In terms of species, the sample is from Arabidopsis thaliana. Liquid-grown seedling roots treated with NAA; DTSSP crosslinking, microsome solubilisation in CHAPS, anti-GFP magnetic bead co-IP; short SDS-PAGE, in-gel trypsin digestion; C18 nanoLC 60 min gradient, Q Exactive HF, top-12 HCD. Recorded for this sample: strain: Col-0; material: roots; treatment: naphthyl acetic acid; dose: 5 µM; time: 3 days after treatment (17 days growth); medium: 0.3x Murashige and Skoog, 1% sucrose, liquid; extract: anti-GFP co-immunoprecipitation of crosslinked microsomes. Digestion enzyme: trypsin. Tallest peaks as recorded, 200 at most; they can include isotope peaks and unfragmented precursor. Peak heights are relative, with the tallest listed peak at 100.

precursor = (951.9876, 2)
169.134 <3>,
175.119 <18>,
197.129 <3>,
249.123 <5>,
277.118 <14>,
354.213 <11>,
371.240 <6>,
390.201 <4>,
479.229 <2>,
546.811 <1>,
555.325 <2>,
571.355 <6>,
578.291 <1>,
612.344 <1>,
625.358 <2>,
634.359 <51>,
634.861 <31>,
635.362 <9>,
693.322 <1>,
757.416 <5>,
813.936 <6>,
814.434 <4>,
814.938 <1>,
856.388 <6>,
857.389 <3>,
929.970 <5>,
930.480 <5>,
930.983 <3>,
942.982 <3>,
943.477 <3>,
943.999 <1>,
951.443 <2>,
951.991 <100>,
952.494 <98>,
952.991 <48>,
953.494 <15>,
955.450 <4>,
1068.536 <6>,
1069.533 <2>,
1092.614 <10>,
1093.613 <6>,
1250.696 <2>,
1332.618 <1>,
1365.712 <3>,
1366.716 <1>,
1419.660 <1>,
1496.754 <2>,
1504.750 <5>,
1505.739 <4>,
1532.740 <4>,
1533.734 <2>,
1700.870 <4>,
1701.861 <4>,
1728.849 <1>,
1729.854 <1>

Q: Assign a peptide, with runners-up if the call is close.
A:
1. FELMDGTPVRGESIPVR (99%)

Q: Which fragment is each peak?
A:
951.991	prec++
952.494	prec++ iso1
634.359	y12++
952.991	prec++ iso2
634.861	y12++ iso1
175.119	y1
953.494	prec++ iso3
277.118	b2
354.213	y3-NH3
1092.614	y10-NH3
635.362	y12++ iso2
1093.613	y10-NH3 iso1
813.936	y15++
571.355	y5
371.240	y3
757.416	y7
1504.750	a14
249.123	a2
1700.870	a16
814.434	y15++ iso1
390.201	b3
1701.861	a16 iso1
1532.740	b14
169.134	internal-PV-CO
942.982	prec-H2O++
943.477	prec-H2O++ iso1
197.129	internal-PV
1365.712	y13-NH3
1250.696	y12-NH3
1533.734	b14 iso1
625.358	y12-H2O++
555.325	y10++
1496.754	y14-NH3
814.938	y15++ iso2
1419.660	b13
546.811	y10-NH3++
1332.618	b12
1728.849	b16
1366.716	y13-NH3 iso1
1729.854	b16 iso1

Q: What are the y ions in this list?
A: y1, y3, y5, y7, y10, y12 and y15.

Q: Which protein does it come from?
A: Vacuolar protein sorting-associated protein 26B (VPS26B, Q9T091), residues 233 to 249; it is shared, with other genes numbering 2.

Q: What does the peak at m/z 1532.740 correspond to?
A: What appears at m/z 1532.740 is b14, namely the first 14 residues (FELMDGTPVRGESI), charge 1+.